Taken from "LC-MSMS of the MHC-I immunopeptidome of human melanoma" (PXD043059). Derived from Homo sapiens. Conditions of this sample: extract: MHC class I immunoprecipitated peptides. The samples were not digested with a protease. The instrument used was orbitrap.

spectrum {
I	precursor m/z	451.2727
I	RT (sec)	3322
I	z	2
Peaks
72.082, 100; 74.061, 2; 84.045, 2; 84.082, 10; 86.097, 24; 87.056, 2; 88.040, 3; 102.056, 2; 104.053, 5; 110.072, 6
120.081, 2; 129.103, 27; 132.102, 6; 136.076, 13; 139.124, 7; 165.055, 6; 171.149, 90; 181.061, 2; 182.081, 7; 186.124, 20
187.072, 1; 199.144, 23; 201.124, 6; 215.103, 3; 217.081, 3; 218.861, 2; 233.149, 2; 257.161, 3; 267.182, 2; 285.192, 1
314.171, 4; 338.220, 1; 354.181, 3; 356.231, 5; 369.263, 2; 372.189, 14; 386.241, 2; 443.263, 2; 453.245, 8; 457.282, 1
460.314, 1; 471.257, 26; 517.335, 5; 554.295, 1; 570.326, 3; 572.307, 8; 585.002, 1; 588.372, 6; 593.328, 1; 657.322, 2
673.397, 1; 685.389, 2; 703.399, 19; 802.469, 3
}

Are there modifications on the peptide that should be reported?
No modification to report.

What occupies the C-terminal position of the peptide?
L/I = leucine or isoleucine.

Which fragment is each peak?
immonium V at 72.082, immonium T at 74.061, immonium K-NH3 at 84.082, immonium L/I at 86.097, immonium D at 88.040, y1 at 132.102, a2 at 171.149, int(GK) at 186.124, int(DA) at 187.072, b2 at 199.144, int(VT) at 201.124, int(VD) at 215.103, y2 at 233.149, int(AGK) at 257.161, int(GKV) at 285.192, b3 at 314.171, int(AGKV) at 356.231, int(DAGK) at 372.189, int(GKVT) at 386.241, y4 at 460.314, y5 at 517.335, b6 at 570.326, y6 at 588.372, y7-H2O at 685.389, y7 at 703.399, y8 at 802.469

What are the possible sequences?
VVDAGKVTL - secure

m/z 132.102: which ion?
At m/z 132.102 the ion is y1, which denotes the last residue (L), charge 1+.

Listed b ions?
b2, b3 and b6.

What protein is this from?
Schlafen family member 5 (SLFN5, Q08AF3), residues 15 to 23.